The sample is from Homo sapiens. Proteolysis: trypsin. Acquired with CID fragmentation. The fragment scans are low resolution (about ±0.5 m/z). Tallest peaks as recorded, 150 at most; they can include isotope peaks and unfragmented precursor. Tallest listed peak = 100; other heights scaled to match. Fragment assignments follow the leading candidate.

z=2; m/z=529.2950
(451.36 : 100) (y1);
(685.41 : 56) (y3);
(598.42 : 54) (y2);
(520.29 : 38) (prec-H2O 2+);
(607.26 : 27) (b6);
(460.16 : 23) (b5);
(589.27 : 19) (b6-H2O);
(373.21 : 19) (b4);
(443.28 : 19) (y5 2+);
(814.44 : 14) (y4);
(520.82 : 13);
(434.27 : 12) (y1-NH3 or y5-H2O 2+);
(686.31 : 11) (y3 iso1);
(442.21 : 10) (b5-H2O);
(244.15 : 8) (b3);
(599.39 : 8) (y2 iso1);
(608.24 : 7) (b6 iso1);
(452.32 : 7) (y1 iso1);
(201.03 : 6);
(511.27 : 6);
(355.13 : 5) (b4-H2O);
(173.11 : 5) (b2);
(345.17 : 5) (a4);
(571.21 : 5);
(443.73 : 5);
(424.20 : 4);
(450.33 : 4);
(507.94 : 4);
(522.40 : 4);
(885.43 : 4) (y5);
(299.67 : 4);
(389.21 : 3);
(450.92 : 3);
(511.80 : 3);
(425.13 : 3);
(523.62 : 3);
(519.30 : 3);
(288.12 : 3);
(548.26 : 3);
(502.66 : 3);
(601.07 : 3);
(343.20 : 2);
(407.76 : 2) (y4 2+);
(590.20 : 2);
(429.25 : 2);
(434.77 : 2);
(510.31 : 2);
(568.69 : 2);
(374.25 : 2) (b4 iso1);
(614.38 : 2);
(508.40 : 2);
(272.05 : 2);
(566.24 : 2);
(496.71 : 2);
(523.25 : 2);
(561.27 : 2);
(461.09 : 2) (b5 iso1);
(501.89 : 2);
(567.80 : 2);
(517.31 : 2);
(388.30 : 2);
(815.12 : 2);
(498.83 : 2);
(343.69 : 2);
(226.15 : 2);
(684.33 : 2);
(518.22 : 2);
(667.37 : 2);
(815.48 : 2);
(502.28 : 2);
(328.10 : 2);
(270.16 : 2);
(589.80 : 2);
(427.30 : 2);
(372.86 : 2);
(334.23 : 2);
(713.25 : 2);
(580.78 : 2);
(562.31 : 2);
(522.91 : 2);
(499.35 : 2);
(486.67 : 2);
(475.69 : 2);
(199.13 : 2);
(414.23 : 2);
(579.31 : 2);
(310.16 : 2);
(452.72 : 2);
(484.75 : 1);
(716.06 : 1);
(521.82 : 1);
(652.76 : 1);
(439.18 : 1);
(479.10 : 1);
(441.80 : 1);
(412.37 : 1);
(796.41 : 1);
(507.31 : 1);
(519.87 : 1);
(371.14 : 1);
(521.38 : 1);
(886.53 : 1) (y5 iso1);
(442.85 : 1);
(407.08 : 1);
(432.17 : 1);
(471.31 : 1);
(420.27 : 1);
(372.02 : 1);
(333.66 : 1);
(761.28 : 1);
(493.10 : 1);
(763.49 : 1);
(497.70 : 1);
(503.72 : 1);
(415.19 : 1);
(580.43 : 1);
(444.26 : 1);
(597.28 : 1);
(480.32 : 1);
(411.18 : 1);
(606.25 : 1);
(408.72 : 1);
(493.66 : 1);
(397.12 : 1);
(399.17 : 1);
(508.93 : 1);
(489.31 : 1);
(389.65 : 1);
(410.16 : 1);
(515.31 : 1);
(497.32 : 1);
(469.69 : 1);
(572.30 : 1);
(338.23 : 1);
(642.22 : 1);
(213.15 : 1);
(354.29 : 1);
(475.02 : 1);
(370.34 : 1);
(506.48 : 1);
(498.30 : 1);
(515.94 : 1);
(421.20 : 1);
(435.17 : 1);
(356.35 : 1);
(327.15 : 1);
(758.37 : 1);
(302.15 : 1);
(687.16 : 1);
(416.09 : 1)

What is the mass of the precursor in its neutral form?
By the relation M = (m/z − 1.00728) × 2, M is 1056.575 Da.

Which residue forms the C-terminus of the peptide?
Lysine (K).

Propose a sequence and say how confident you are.
- TAAESFK(tmtpro), firm

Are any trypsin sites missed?
No missed cleavages.